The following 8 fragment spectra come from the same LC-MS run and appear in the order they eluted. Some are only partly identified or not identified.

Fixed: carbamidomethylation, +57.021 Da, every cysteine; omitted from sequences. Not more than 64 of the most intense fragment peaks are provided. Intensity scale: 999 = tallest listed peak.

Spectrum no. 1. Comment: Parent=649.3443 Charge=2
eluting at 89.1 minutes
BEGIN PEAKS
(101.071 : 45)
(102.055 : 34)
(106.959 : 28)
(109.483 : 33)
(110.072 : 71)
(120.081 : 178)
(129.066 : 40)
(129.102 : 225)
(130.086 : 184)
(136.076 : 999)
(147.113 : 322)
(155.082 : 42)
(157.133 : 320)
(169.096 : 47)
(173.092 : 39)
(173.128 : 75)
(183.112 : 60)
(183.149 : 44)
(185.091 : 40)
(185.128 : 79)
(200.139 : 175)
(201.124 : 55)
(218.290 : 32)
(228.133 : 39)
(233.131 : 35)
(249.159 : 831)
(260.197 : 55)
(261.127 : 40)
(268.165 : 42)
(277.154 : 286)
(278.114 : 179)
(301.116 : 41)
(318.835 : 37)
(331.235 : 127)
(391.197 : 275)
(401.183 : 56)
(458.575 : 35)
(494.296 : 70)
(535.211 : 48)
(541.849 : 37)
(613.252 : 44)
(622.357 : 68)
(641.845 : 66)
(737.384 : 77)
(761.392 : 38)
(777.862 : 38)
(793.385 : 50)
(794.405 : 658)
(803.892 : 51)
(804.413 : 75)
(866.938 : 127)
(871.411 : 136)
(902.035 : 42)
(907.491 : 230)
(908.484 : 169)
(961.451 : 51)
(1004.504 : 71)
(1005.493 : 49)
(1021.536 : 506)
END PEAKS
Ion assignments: 101.071 -> Q immonium | 129.102 -> y1-H2O+ | 130.086 -> y1-NH3+ | 136.076 -> Y immonium | 147.113 -> y1+ | 157.133 -> internal-AL-CO | 185.128 -> internal-AL | 200.139 -> internal-NL-CO | 228.133 -> internal-NL | 249.159 -> a2+ | 260.197 -> y2+ | 277.154 -> b2+ | 278.114 -> internal-YN | 301.116 -> internal-GDQ | 331.235 -> y3+ | 391.197 -> b3+ | 494.296 -> y4+ | 622.357 -> y5+ | 737.384 -> y6+ | 794.405 -> y7+ | 907.491 -> y8+ | 1004.504 -> y9-NH3+ | 1021.536 -> y9+
Hits: {"LYNLGDQYALK": 0.99}
Modified residues: none
Matched intensity: 74%
From protein: Dolichyl-diphosphooligosaccharide--protein glycosyltransferase subunit 1 (RPN1, P04843)
Position in protein: 342-352

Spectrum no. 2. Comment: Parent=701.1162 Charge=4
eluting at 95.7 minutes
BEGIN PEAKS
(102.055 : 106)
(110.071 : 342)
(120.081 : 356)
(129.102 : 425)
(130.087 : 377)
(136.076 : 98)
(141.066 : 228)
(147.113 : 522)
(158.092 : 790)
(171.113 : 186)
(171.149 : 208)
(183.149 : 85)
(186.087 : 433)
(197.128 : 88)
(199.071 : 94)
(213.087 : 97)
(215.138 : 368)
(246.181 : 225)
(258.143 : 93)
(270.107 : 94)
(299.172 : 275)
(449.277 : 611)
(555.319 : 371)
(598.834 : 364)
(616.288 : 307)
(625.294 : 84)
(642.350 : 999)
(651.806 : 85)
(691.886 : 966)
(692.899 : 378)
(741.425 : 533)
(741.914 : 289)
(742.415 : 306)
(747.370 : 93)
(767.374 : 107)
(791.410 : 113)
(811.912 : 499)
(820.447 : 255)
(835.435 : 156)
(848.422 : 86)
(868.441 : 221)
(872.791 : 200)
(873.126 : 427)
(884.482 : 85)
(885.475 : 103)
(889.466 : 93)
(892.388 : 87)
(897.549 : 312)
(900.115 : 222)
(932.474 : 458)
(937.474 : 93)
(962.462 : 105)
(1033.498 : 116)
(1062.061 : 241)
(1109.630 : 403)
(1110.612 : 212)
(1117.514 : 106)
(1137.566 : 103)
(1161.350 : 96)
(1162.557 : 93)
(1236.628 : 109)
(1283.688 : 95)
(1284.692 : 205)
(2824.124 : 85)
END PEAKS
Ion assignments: 102.055 -> E immonium | 110.071 -> H immonium | 129.102 -> y1-H2O+ | 130.087 -> y1-NH3+ | 147.113 -> y1+ | 158.092 -> a2+ | 171.113 -> internal-VA | 186.087 -> b2+ | 213.087 -> internal-PD | 246.181 -> y2+ | 258.143 -> internal-SVA | 299.172 -> b3+ | 449.277 -> y8++ | 555.319 -> y10++ | 598.834 -> y11++ | 616.288 -> b12-H2O++ | 625.294 -> b12++ | 642.350 -> y12++ | 651.806 -> b13-H2O++ | 691.886 -> y13++ | 741.425 -> y14++ | 820.447 -> y16++ | 872.791 -> y25+++ | 873.126 -> y25+++ 13C | 897.549 -> y8+ | 962.462 -> b9+ | 1033.498 -> b10+ | 1062.061 -> y21++ | 1109.630 -> y10+ | 1162.557 -> b11+ | 1283.688 -> y12+
Hits: {"NALNEHPSVAESAVVSSPDPIRGEVVK": 0.99}
Modified residues: none
Matched intensity: 64%
From protein: Acyl-coenzyme A synthetase ACSM3, mitochondrial (ACSM3, Q53FZ2)
Position in protein: 495-521

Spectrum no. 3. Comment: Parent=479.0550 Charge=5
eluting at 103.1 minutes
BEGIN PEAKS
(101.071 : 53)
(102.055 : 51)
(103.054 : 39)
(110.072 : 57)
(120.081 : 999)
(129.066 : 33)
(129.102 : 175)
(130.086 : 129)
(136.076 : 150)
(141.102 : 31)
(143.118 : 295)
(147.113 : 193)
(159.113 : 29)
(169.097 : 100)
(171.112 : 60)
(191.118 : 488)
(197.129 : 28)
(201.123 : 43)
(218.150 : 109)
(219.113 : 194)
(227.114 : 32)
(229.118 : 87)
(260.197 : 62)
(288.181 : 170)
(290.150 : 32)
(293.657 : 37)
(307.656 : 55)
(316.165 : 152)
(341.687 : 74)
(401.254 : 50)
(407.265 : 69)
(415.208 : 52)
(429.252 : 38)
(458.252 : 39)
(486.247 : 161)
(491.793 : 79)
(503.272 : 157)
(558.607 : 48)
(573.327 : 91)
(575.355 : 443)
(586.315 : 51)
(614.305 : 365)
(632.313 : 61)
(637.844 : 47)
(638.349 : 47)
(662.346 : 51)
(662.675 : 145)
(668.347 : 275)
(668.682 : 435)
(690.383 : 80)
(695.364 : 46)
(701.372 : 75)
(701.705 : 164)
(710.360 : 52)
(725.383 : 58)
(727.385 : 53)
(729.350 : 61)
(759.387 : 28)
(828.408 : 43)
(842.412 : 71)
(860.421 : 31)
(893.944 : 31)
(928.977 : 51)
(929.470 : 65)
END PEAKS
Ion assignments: 101.071 -> Q immonium | 102.055 -> E immonium | 110.072 -> H immonium | 120.081 -> F immonium | 129.102 -> y1-H2O+ | 130.086 -> y1-NH3+ | 136.076 -> Y immonium | 143.118 -> internal-AV-CO | 147.113 -> y1+ | 171.112 -> internal-AV | 191.118 -> a2+ | 201.123 -> y2-NH3+ | 218.150 -> y2+ | 219.113 -> b2+ | 290.150 -> b3+ | 491.793 -> y9++ | 573.327 -> y10++ | 637.844 -> y11++ | 638.349 -> y11++ 13C | 668.347 -> y17+++ | 668.682 -> y17+++ 13C | 695.364 -> y12++ | 701.372 -> y18+++ | 701.705 -> y18+++ 13C | 759.387 -> y13++
Hits: {"AFAVSRLEQDEYALRSHSLAK": 0.99}
Modified residues: none
Matched intensity: 57%
From protein: Trifunctional enzyme subunit beta, mitochondrial (HADHB, P55084)
Position in protein: 233-253

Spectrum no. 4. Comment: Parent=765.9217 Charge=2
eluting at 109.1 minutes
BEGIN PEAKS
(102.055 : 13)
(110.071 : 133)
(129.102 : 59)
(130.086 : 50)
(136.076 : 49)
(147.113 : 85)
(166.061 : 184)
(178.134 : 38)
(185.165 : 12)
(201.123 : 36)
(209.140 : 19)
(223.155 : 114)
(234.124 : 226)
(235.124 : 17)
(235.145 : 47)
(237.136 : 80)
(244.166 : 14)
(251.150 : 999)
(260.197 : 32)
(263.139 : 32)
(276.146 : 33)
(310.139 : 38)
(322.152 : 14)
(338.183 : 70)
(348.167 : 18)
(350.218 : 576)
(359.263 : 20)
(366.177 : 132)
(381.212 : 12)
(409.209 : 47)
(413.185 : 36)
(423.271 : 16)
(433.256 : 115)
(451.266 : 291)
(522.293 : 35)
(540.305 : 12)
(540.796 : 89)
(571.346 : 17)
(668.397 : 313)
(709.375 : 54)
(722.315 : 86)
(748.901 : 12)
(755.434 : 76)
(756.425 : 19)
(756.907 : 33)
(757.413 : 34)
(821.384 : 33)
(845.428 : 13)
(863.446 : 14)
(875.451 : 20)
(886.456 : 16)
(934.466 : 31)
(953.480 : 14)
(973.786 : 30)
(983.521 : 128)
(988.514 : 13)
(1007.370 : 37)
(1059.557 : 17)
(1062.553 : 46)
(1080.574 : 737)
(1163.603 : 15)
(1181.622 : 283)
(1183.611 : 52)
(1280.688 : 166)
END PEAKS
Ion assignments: 110.071 -> H immonium | 129.102 -> y1-H2O+ | 130.086 -> y1-NH3+ | 147.113 -> y1+ | 201.123 -> internal-VT | 209.140 -> internal-HV-CO | 223.155 -> a2+ | 237.136 -> internal-HV | 251.150 -> b2+ | 260.197 -> y2+ | 310.139 -> internal-PPD | 338.183 -> internal-HVT | 350.218 -> b3+ | 359.263 -> y3+ | 409.209 -> internal-PPDV | 413.185 -> internal-PPMS | 423.271 -> a4+ | 433.256 -> b4-H2O+ | 451.266 -> b4+ | 522.293 -> internal-PPDVL | 540.796 -> y10++ | 571.346 -> y5+ | 668.397 -> y6+ | 709.375 -> y13++ | 755.434 -> y7+ | 756.907 -> parent-H2O++ | 757.413 -> parent-NH3++ | 845.428 -> b8-H2O+ | 863.446 -> b8+ | 983.521 -> y9+ | 1062.553 -> y10-H2O+ | 1080.574 -> y10+ | 1163.603 -> y11-H2O+ | 1181.622 -> y11+ | 1280.688 -> y12+
Hits: {"LHVTPPMSPPDVLK": 0.99}
Modified residues: none
Matched intensity: 80%
From protein: Sulfide:quinone oxidoreductase, mitochondrial (SQOR, Q9Y6N5)
Position in protein: 292-305

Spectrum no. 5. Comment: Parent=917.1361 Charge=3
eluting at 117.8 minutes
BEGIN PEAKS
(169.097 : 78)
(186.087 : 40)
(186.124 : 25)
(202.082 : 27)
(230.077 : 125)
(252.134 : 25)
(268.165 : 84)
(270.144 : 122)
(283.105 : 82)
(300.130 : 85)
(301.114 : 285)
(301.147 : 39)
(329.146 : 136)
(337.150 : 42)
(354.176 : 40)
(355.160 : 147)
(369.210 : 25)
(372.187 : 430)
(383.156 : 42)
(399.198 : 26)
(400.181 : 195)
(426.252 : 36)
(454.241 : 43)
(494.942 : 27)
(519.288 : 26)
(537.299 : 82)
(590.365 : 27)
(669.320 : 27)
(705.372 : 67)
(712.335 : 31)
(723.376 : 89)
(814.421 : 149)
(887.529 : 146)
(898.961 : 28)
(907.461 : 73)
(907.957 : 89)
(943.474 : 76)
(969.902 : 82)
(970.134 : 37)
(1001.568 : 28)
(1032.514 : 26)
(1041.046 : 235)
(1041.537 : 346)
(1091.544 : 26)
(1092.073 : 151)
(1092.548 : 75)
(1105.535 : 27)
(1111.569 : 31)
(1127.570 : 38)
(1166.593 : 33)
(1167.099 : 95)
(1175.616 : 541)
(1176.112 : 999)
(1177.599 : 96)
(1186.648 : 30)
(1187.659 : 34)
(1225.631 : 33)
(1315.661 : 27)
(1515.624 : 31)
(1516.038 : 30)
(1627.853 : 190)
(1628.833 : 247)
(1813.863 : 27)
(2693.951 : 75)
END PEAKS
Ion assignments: 186.087 -> b2+ | 252.134 -> internal-PAT-H2O | 268.165 -> internal-VPA | 270.144 -> internal-PAT | 283.105 -> b3-H2O+ | 300.130 -> internal-GQN | 301.114 -> b3+ | 329.146 -> internal-NN(deam)V | 369.210 -> internal-VPAT | 372.187 -> a4+ | 383.156 -> b4-NH3+ | 400.181 -> b4+ | 454.241 -> internal-PVAW | 537.299 -> internal-PATPVA | 590.365 -> y5+ | 669.320 -> b7+ | 814.421 -> y15++ | 887.529 -> y8+ | 907.461 -> y16++ | 907.957 -> y16++ 13C | 1001.568 -> y9+ | 1041.046 -> y19++ | 1105.535 -> b11-NH3+ | 1166.593 -> y22-H2O++ | 1167.099 -> y22-NH3++ | 1175.616 -> y22++ | 1176.112 -> y22++ 13C | 1186.648 -> y11+ | 1187.659 -> y11+ 13C | 1627.853 -> y15+
Hits: {"ANN(deam)VPATPVAWPSQEGQNPSLSSIRK": 0.70, "AN(deam)NVPATPVAWPSQEGQNPSLSSIRK": 0.10, "ANNVPATPVAWPSQ(deam)EGQNPSLSSIRK": 0.05}
From protein: Carbamoyl-phosphate synthase [ammonia], mitochondrial (CPS1, P31327)
Position in protein: 1400-1425

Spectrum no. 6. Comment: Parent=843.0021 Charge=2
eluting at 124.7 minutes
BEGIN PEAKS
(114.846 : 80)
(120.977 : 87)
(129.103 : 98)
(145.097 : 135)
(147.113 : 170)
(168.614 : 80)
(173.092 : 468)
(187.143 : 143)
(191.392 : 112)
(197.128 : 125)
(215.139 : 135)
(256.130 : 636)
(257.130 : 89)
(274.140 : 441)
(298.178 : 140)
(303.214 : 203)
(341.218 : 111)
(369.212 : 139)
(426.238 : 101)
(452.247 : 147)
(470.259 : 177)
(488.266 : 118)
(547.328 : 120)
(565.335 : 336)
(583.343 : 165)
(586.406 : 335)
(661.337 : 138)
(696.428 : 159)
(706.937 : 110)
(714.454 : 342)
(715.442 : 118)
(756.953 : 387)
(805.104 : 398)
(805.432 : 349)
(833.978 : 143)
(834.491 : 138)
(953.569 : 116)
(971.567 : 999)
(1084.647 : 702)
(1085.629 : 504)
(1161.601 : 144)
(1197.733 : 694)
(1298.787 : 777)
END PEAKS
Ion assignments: 129.103 -> y1-H2O+ | 145.097 -> a2+ | 147.113 -> y1+ | 173.092 -> b2+ | 187.143 -> internal-TL-CO | 197.128 -> internal-TL-H2O | 215.139 -> internal-TL | 256.130 -> b3-H2O+ | 274.140 -> b3+ | 303.214 -> y2+ | 369.212 -> b4-H2O+ | 470.259 -> b5-H2O+ | 488.266 -> b5+ | 583.343 -> b6-H2O+ | 586.406 -> y5+ | 696.428 -> b7-H2O+ | 714.454 -> b7+ | 756.953 -> y13++ | 834.491 -> parent-NH3++ | 953.569 -> y8-H2O+ | 971.567 -> y8+ | 1084.647 -> y9+ | 1197.733 -> y10+ | 1298.787 -> y11+
Hits: {"TATLTLLEQQGLIRK": 0.99}
Modified residues: none
Matched intensity: 70%
From protein: Phosphoenolpyruvate carboxykinase [GTP], mitochondrial (PCK2, Q16822)
Position in protein: 71-85

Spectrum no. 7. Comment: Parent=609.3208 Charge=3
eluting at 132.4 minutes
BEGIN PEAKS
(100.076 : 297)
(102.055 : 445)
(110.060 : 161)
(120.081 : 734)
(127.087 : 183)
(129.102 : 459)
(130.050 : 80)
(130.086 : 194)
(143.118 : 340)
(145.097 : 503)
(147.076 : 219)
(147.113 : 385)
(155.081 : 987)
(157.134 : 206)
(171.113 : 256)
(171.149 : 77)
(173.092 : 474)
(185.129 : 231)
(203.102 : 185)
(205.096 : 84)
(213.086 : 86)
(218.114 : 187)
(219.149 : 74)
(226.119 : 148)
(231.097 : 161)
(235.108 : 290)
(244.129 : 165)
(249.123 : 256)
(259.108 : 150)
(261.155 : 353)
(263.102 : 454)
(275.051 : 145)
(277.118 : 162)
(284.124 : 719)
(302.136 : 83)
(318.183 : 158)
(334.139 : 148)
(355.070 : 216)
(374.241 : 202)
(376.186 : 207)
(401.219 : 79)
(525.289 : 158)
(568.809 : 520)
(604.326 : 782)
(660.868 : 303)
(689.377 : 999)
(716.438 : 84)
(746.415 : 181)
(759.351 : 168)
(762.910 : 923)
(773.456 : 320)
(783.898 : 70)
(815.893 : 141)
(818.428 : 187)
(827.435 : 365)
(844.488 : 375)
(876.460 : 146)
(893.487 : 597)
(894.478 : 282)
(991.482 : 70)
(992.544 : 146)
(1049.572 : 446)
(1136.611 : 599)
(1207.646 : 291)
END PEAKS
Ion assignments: 102.055 -> E immonium | 120.081 -> F immonium | 129.102 -> y1-H2O+ | 130.086 -> y1-NH3+ | 143.118 -> internal-GL-CO | 145.097 -> a2+ | 147.113 -> y1+ | 155.081 -> b2-H2O+ | 157.134 -> internal-LA-CO | 171.113 -> internal-GL | 173.092 -> b2+ | 185.129 -> internal-LA | 203.102 -> internal-TE-CO | 205.096 -> internal-FG | 213.086 -> internal-TE-H2O | 231.097 -> internal-TE | 244.129 -> y2-NH3+ | 249.123 -> internal-FT | 259.108 -> internal-EF-H2O | 261.155 -> y2+ | 277.118 -> internal-EF | 284.124 -> b3-H2O+ | 302.136 -> b3+ | 318.183 -> internal-FGL | 334.139 -> internal-EFG | 374.241 -> y3+ | 525.289 -> y9++ | 568.809 -> y10++ | 604.326 -> y11++ | 660.868 -> y12++ | 689.377 -> y13++ | 746.415 -> y6+ | 762.910 -> y14++ | 818.428 -> y15-H2O++ | 827.435 -> y15++ | 876.460 -> y7-NH3+ | 893.487 -> y7+ | 992.544 -> y8+ | 1049.572 -> y9+ | 1136.611 -> y10+ | 1207.646 -> y11+
Hits: {"ATEFGLASGVFTRDINK": 0.99}
Modified residues: none
Matched intensity: 77%
From protein: Cytosolic 10-formyltetrahydrofolate dehydrogenase (ALDH1L1, O75891)
Position in protein: 829-845

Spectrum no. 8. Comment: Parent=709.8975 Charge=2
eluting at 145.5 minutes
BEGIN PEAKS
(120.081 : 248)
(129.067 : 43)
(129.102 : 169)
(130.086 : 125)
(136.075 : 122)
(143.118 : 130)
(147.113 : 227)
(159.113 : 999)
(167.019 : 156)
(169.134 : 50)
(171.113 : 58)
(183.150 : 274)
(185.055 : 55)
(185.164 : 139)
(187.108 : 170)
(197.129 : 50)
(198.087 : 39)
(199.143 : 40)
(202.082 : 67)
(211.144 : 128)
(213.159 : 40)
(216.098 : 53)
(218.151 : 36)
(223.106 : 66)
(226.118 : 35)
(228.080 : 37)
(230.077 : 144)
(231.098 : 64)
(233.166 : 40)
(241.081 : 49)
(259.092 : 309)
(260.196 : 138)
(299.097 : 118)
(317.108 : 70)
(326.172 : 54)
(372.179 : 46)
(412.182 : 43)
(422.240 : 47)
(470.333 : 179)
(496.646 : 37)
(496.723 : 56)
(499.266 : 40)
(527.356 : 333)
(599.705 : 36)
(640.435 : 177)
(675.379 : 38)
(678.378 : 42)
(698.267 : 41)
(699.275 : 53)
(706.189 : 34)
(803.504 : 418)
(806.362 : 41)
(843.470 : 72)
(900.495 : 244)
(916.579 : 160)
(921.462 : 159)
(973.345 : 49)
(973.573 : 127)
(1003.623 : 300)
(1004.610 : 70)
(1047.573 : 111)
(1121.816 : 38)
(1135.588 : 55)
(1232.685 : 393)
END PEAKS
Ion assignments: 129.102 -> y1-H2O+ | 130.086 -> y1-NH3+ | 136.075 -> Y immonium | 143.118 -> internal-LG-CO | 147.113 -> y1+ | 159.113 -> a2+ | 171.113 -> internal-LG | 183.150 -> internal-PI-CO | 187.108 -> b2+ | 202.082 -> internal-NS | 211.144 -> internal-PI | 230.077 -> internal-N(deam)N | 260.196 -> y2+ | 299.097 -> internal-N(deam)NS-H2O | 317.108 -> internal-N(deam)NS | 470.333 -> y4+ | 527.356 -> y5+ | 640.435 -> y6+ | 803.504 -> y7+ | 916.579 -> y8+ | 1003.623 -> y9+ | 1232.685 -> y11+
Hits: {"SVN(deam)NSLYLGPILK": 0.60, "SVNN(deam)SLYLGPILK": 0.35}
From protein: Short-chain specific acyl-CoA dehydrogenase, mitochondrial (ACADS, P16219)
Position in protein: 117-129

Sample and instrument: The sample was sourced from Homo sapiens. Sample conditions: method: Q Exactive, LC-MS/MS. Ion dissociation was performed by HCD.